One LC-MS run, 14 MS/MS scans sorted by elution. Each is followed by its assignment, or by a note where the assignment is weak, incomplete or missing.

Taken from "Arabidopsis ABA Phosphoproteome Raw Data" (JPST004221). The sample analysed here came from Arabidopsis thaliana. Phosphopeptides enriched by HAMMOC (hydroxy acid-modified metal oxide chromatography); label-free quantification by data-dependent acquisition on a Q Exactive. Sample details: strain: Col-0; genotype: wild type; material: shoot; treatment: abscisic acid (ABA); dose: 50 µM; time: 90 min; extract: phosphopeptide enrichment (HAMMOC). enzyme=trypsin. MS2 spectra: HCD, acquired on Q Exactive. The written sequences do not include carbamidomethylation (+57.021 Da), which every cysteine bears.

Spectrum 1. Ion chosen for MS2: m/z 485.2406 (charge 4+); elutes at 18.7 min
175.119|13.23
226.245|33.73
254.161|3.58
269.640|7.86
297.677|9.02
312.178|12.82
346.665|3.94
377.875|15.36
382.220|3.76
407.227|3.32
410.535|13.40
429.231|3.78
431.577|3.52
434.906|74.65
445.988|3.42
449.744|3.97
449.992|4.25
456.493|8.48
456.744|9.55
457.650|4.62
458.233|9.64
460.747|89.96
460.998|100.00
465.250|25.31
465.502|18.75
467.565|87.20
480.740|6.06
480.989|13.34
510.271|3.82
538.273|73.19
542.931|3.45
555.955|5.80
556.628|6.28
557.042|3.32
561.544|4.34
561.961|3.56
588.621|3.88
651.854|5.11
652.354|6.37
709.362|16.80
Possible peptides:
* RPQTPETRPRT(ph)PEHR	leaning
* RPQT(ph)PETRPRTPEHR	doubtful
The doubt is over which residue is modified.
Assigned peaks for the first candidate:
* 175.119 = y1
* 254.161 = b2
* 269.640 = y4²⁺
* 312.178 = y2
* 382.220 = b3
* 407.227 = b10³⁺
* 410.535 = y9³⁺
* 460.747 = prec-H3PO4⁴⁺
* 460.998 = prec-H3PO4⁴⁺ 13C
* 467.565 = b11³⁺
* 480.740 = prec-H2O⁴⁺
* 480.989 = prec-NH3⁴⁺
* 538.273 = y4
* 542.931 = b13³⁺
* 588.621 = b14³⁺
* 651.854 = b11-H3PO4²⁺
* 652.354 = b11-H3PO4²⁺ 13C
* 709.362 = b6

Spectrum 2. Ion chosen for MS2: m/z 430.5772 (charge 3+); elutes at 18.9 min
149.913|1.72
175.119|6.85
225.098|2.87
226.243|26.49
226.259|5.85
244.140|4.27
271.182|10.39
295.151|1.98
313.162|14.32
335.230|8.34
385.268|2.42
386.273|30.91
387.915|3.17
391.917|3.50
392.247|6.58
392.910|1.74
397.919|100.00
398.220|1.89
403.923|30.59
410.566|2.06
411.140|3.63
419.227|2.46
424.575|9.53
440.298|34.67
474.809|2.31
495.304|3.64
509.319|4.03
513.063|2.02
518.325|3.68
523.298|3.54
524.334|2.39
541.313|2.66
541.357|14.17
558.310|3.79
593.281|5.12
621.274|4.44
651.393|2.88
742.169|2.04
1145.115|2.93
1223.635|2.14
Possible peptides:
* RSS(ph)PIKPIRR	confident
Assigned peaks:
* 175.119 = y1
* 244.140 = b2
* 271.182 = y4²⁺
* 313.162 = b3-H3PO4
* 335.230 = y5²⁺
* 397.919 = prec-H3PO4³⁺
* 411.140 = b3
* 424.575 = prec-H2O³⁺
* 440.298 = y7²⁺
* 474.809 = y8-H3PO4²⁺
* 509.319 = b9-H3PO4²⁺
* 518.325 = y9-H3PO4²⁺
* 523.298 = b5-H3PO4
* 524.334 = y4-NH3
* 541.357 = y4
* 558.310 = b9²⁺
* 593.281 = a5
* 621.274 = b5
* 651.393 = b6-H3PO4

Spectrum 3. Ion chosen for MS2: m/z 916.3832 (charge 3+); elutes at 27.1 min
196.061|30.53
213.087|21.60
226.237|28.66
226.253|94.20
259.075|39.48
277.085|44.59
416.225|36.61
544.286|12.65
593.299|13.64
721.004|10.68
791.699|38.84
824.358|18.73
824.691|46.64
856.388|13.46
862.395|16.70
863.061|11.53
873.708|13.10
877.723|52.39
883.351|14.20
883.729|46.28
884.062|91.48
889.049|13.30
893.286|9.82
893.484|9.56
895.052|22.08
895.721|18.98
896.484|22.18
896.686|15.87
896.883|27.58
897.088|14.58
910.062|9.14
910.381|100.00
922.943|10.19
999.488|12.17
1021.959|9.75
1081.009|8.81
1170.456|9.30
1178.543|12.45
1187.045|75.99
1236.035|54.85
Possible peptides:
* EM(ox)PDTDTGKETQDSVS(ph)EEKQPGSR	leaning
* EM(ox)PDTDTGKETQDS(ph)VSEEKQPGSR	doubtful
The doubt is over which residue is modified.
Assigned peaks for the first candidate:
* 213.087 = b2-CH4SO
* 259.075 = b2-H2O
* 277.085 = b2
* 416.225 = y4
* 544.286 = y5
* 593.299 = y11-H3PO4²⁺
* 824.358 = y22³⁺
* 824.691 = y22³⁺ 13C
* 883.729 = prec-H3PO4³⁺
* 884.062 = prec-H3PO4³⁺ 13C
* 895.052 = prec-CH4SO³⁺
* 910.381 = prec-H2O³⁺
* 999.488 = y9-H3PO4
* 1021.959 = y18²⁺
* 1081.009 = y20-H3PO4²⁺
* 1187.045 = y22-H3PO4²⁺
* 1236.035 = y22²⁺

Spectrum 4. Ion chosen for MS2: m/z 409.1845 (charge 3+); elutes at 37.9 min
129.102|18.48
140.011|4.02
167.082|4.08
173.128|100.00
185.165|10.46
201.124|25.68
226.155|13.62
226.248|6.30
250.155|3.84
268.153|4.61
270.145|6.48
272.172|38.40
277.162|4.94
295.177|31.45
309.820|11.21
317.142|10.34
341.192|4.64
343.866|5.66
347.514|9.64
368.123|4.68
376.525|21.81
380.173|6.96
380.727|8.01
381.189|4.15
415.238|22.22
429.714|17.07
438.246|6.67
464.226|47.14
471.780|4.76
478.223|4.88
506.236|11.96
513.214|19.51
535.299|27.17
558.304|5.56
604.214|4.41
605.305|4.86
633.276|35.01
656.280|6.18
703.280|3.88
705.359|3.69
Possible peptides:
* SLS(ph)PKPPS(ph)PR	confident
Assigned peaks:
* 173.128 = a2
* 201.124 = b2
* 226.155 = internal-PK
* 268.153 = y5-H3PO4²⁺
* 270.145 = b3-H3PO4
* 272.172 = y2
* 317.142 = y5²⁺
* 341.192 = y3-H3PO4
* 368.123 = b3
* 376.525 = prec-H3PO4³⁺
* 380.173 = y9³⁺
* 380.727 = y7-H3PO4²⁺
* 381.189 = y6²⁺
* 429.714 = y7²⁺
* 438.246 = y4-H3PO4
* 464.226 = y8-H3PO4²⁺
* 506.236 = internal-LS(ph)PK
* 513.214 = y8²⁺
* 535.299 = y5-H3PO4
* 633.276 = y5

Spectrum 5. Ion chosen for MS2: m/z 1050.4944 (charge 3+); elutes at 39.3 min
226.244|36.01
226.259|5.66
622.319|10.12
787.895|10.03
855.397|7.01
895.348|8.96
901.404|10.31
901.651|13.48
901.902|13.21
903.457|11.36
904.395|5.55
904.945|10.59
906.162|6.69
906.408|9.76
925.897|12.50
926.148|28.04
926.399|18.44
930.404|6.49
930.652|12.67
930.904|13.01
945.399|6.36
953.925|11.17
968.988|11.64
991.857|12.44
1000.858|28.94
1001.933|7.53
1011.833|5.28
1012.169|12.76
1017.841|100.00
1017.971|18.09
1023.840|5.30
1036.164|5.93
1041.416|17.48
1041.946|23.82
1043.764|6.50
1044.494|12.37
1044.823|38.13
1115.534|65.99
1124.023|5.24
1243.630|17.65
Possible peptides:
* HRKS(ph)QVQESVSNDTMVKPDSSTTPTPGR	doubtful
* HRKSQVQES(ph)VSNDTMVKPDSSTTPTPGR	doubtful
* HRKSQVQESVS(ph)NDTMVKPDSSTTPTPGR	doubtful
The doubt is over which residue is modified.
Assigned peaks for the first candidate:
* 622.319 = y12²⁺
* 787.895 = y15²⁺
* 855.397 = b15-H3PO4²⁺
* 903.457 = y9
* 904.395 = b15²⁺
* 904.945 = b16-H3PO4²⁺
* 953.925 = b16²⁺
* 968.988 = b17-H3PO4²⁺
* 1017.841 = prec-H3PO4³⁺
* 1017.971 = b17²⁺
* 1044.494 = prec-H2O³⁺
* 1044.823 = prec-NH3³⁺
* 1115.534 = y11
* 1124.023 = b19²⁺
* 1243.630 = y12

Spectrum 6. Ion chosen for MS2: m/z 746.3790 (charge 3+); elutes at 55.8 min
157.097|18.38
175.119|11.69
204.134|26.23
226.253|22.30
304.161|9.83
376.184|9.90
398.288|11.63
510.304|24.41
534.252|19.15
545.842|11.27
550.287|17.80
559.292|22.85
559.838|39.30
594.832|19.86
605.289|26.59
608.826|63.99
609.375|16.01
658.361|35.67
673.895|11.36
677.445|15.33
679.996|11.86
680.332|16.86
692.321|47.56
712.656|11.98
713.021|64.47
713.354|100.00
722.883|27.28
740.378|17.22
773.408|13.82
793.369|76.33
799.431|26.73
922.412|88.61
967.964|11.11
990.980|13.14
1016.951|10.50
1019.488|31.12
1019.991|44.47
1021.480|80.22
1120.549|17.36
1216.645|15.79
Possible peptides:
* LKRPLS(ph)PSSAVVETSATEER	fairly confident
* LKRPLSPS(ph)SAVVETSATEER	doubtful
* LKRPLSPSS(ph)AVVETSATEER	doubtful
The doubt is over which residue is modified.
Assigned peaks for the first candidate:
* 175.119 = y1
* 304.161 = y2
* 398.288 = b3
* 510.304 = b10-H3PO4²⁺
* 534.252 = y4
* 550.287 = b10-H2O²⁺
* 559.292 = b10²⁺
* 559.838 = b11-H3PO4²⁺
* 605.289 = y5
* 608.826 = b11²⁺
* 609.375 = b12-H3PO4²⁺
* 658.361 = b12²⁺
* 673.895 = b13-H3PO4²⁺
* 677.445 = b6-H3PO4
* 692.321 = y6
* 722.883 = b13²⁺
* 740.378 = prec-H2O³⁺
* 773.408 = b14²⁺
* 793.369 = y7
* 922.412 = y8
* 1021.480 = y9
* 1120.549 = y10
* 1216.645 = b11

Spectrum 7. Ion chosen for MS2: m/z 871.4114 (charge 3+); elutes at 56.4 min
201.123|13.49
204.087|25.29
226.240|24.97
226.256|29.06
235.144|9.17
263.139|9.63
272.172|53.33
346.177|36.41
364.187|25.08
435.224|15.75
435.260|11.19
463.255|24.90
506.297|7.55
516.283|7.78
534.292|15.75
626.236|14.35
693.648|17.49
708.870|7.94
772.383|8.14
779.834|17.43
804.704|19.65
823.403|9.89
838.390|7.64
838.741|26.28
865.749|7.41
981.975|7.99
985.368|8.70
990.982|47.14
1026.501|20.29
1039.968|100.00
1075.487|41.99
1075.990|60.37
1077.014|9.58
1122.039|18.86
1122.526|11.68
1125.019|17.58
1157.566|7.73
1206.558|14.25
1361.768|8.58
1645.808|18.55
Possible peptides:
* VTYVAPPRPPSPVHEGSEEGSS(ph)PR	fairly confident
* VTYVAPPRPPSPVHEGSEEGS(ph)SPR	doubtful
The doubt is over which residue is modified.
Assigned peaks for the first candidate:
* 201.123 = b2
* 235.144 = internal-YV-CO
* 263.139 = internal-YV
* 272.172 = y2
* 346.177 = b3-H2O
* 364.187 = b3
* 435.224 = internal-TYVA
* 435.260 = a4
* 463.255 = b4
* 506.297 = a5
* 516.283 = b5-H2O
* 534.292 = b5
* 626.236 = y11²⁺
* 804.704 = y22³⁺
* 838.390 = y23³⁺
* 985.368 = y9
* 990.982 = y19-H3PO4²⁺
* 1026.501 = y20-H3PO4²⁺
* 1039.968 = y19²⁺
* 1075.487 = y20²⁺
* 1075.990 = y20²⁺ 13C
* 1122.039 = b22-H3PO4²⁺
* 1125.019 = y21²⁺
* 1157.566 = y22-H3PO4²⁺
* 1206.558 = y22²⁺
* 1361.768 = b13

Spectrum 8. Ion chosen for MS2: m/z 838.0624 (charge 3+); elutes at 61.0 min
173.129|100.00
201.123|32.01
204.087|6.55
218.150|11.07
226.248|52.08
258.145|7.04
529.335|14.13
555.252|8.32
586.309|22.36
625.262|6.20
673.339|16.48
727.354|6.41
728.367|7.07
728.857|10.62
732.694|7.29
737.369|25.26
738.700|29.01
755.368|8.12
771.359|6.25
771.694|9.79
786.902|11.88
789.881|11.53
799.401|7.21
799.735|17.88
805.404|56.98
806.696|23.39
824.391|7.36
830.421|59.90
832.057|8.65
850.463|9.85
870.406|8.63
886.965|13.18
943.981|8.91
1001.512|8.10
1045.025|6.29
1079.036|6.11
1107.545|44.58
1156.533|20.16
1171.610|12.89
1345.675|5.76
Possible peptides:
* TVGSS(ph)NNISVQSSPSHGYTPTIAK	tentative
* TVGS(ph)SNNISVQSSPSHGYTPTIAK	doubtful
The doubt is over which residue is modified.
Assigned peaks for the first candidate:
* 173.129 = a2
* 201.123 = b2
* 218.150 = y2
* 258.145 = b3
* 529.335 = y5
* 586.309 = y11²⁺
* 673.339 = y13²⁺
* 728.367 = y14-H2O²⁺
* 728.857 = y14-NH3²⁺
* 737.369 = y14²⁺
* 755.368 = b8-H3PO4
* 771.359 = y22³⁺
* 771.694 = y22³⁺ 13C
* 786.902 = y15²⁺
* 805.404 = prec-H3PO4³⁺
* 830.421 = y16²⁺
* 832.057 = prec-H2O³⁺
* 850.463 = y8
* 886.965 = y17²⁺
* 943.981 = y18²⁺
* 1079.036 = y21-H3PO4²⁺
* 1107.545 = y22-H3PO4²⁺
* 1156.533 = y22²⁺
* 1171.610 = y11
* 1345.675 = y13

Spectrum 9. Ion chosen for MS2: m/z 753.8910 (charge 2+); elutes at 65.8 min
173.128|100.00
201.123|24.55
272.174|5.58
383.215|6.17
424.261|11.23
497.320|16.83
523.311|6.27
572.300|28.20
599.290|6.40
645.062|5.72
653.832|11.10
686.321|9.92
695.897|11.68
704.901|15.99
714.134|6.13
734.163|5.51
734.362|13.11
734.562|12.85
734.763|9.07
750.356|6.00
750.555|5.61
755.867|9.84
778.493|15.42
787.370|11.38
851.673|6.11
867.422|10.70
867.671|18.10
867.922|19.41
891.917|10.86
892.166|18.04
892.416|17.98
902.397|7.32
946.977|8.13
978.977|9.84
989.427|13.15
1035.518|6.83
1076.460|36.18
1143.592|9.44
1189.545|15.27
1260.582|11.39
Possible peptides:
* LSYPTS(ph)PALPKPR	confident
Assigned peaks:
* 173.128 = a2
* 201.123 = b2
* 272.174 = y2
* 424.261 = y8-H3PO4²⁺
* 497.320 = y4
* 523.311 = y10-H3PO4²⁺
* 572.300 = y10²⁺
* 653.832 = y11²⁺
* 704.901 = prec-H3PO4²⁺
* 778.493 = y7
* 1143.592 = y10

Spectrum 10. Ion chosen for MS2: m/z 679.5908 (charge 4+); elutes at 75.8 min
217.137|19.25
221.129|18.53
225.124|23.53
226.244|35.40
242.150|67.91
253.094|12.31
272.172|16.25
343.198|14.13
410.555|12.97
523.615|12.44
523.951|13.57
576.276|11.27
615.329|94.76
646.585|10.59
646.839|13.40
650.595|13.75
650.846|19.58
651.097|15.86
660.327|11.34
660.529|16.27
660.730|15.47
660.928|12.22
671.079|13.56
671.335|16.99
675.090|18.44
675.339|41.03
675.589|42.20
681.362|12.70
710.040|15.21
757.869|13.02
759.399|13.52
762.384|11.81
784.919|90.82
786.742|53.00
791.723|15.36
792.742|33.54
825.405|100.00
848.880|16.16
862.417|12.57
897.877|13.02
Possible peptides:
* LQTFS(ph)SFQKPLEPPNNNAPPRPR	doubtful
* LQTFSS(ph)FQKPLEPPNNNAPPRPR	doubtful
The doubt is over which residue is modified.
Assigned peaks for the first candidate:
* 225.124 = b2-NH3
* 242.150 = b2
* 272.172 = y2
* 343.198 = b3
* 410.555 = y11³⁺
* 523.615 = y14³⁺
* 523.951 = y14³⁺ 13C
* 615.329 = y11²⁺
* 671.335 = y12-NH3²⁺
* 675.090 = prec-H2O⁴⁺
* 675.339 = prec-NH3⁴⁺
* 675.589 = prec-NH3⁴⁺ 13C
* 784.919 = y14²⁺
* 791.723 = y20³⁺
* 825.405 = y21³⁺

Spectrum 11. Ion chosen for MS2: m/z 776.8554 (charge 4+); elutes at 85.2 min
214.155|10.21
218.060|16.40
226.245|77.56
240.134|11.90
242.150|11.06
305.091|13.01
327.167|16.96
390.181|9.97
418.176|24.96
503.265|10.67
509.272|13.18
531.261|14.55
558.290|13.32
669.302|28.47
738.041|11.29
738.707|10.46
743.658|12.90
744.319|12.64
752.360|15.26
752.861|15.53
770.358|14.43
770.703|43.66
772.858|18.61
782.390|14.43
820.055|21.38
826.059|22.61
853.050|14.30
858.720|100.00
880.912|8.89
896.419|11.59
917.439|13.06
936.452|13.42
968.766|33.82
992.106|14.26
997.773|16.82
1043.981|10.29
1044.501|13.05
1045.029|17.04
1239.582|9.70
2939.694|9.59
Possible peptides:
* LSGCLPSTSSFKSELVDSM(ox)SHVT(ph)PEANK	doubtful
* LSGCLPSTSSFKSELVDSM(ox)S(ph)HVTPEANK	doubtful
* LSGCLPSTSSFKSELVDS(ph)M(ox)SHVTPEANK	doubtful
The doubt is over which residue is modified.
Assigned peaks for the first candidate:
* 240.134 = b3-H2O
* 305.091 = internal-SGC
* 390.181 = a4
* 418.176 = b4
* 503.265 = a5
* 531.261 = b5
* 558.290 = y5
* 752.360 = prec-H3PO4⁴⁺
* 858.720 = y23³⁺
* 896.419 = y24³⁺
* 968.766 = y26³⁺
* 997.773 = y27³⁺

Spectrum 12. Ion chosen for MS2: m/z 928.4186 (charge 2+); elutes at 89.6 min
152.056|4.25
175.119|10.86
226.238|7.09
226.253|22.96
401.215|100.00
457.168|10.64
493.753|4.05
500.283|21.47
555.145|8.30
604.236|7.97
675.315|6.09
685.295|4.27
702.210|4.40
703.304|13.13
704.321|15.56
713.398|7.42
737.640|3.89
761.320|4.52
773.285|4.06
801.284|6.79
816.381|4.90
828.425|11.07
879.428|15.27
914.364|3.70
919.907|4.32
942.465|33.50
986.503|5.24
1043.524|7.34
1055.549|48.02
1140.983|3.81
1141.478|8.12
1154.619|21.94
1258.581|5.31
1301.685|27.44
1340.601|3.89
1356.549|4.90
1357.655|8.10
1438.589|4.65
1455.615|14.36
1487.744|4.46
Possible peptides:
* S(ph)NSGEFVLNDNVVPER	leaning
* SNS(ph)GEFVLNDNVVPER	doubtful
The doubt is over which residue is modified.
Assigned peaks for the first candidate:
* 175.119 = y1
* 401.215 = y3
* 457.168 = b5-H3PO4
* 500.283 = y4
* 555.145 = b5
* 604.236 = b6-H3PO4
* 702.210 = b6
* 703.304 = b7-H3PO4
* 713.398 = y6
* 773.285 = a7
* 801.284 = b7
* 816.381 = b8-H3PO4
* 828.425 = y7
* 879.428 = prec-H3PO4²⁺
* 914.364 = b8
* 919.907 = prec-NH3²⁺
* 942.465 = y8
* 1055.549 = y9
* 1154.619 = y10
* 1258.581 = b12-H3PO4
* 1301.685 = y11
* 1356.549 = b12
* 1438.589 = b13-NH3
* 1455.615 = b13
* 1487.744 = y13

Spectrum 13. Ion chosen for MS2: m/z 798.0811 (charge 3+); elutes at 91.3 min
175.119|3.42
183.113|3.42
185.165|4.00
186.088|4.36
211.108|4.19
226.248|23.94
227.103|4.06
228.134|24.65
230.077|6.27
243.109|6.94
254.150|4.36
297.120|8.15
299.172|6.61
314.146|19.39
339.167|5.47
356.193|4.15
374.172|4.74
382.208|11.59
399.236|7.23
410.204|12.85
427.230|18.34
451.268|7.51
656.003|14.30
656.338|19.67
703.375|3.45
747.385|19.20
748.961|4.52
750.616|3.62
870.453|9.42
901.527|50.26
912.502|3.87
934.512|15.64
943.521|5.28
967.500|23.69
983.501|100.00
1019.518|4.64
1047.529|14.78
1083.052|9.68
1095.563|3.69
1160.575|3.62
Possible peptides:
* LNAGAPEFVPGRTT(ph)PPLPQPPR	leaning
* LNAGAPEFVPGRT(ph)TPPLPQPPR	doubtful
The doubt is over which residue is modified.
Assigned peaks for the first candidate:
* 175.119 = y1
* 186.088 = internal-NA
* 211.108 = b2-NH3
* 227.103 = internal-PE
* 228.134 = b2
* 243.109 = internal-NAG
* 254.150 = internal-VPG
* 299.172 = b3
* 314.146 = internal-NAGA
* 339.167 = b4-NH3
* 356.193 = b4
* 374.172 = internal-PEF
* 399.236 = a5
* 410.204 = b5-NH3
* 427.230 = b5
* 451.268 = y8²⁺
* 747.385 = y13²⁺
* 870.453 = y15²⁺
* 901.527 = y8
* 934.512 = y17-H3PO4²⁺
* 983.501 = y17²⁺
* 1047.529 = y19²⁺
* 1083.052 = y20²⁺

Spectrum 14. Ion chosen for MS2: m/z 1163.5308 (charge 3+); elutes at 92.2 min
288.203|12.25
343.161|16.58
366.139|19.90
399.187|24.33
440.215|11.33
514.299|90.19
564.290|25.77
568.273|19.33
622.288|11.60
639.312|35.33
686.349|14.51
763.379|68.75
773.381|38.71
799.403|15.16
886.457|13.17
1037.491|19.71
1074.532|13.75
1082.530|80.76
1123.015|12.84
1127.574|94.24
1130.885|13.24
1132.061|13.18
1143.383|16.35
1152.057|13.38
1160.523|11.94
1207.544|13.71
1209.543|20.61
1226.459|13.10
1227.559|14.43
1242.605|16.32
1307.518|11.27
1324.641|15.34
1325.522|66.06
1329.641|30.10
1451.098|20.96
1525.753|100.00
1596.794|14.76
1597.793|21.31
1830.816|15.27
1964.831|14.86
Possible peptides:
* AAAEPASS(ph)SSASEVPIDNQAPVSDPGSISGDPELR	doubtful
* AAAEPAS(ph)SSSASEVPIDNQAPVSDPGSISGDPELR	doubtful
* AAAEPASSS(ph)SASEVPIDNQAPVSDPGSISGDPELR	doubtful
* AAAEPASSSS(ph)ASEVPIDNQAPVSDPGSISGDPELR	doubtful
The doubt is over which residue is modified.
Assigned peaks for the first candidate:
* 288.203 = y2
* 343.161 = b4
* 399.187 = internal-PVSD
* 440.215 = b5
* 514.299 = y4
* 564.290 = y11²⁺
* 568.273 = internal-PIDNQ
* 639.312 = internal-PIDNQA
* 686.349 = y6
* 763.379 = y15²⁺
* 773.381 = y7
* 886.457 = y8
* 1082.530 = y21²⁺
* 1127.574 = y11
* 1132.061 = y22²⁺
* 1226.459 = b13
* 1227.559 = b14-H3PO4
* 1242.605 = y12
* 1307.518 = b14-H2O
* 1325.522 = b14
* 1329.641 = y13
* 1525.753 = y15
* 1596.794 = y16
* 1597.793 = y16 13C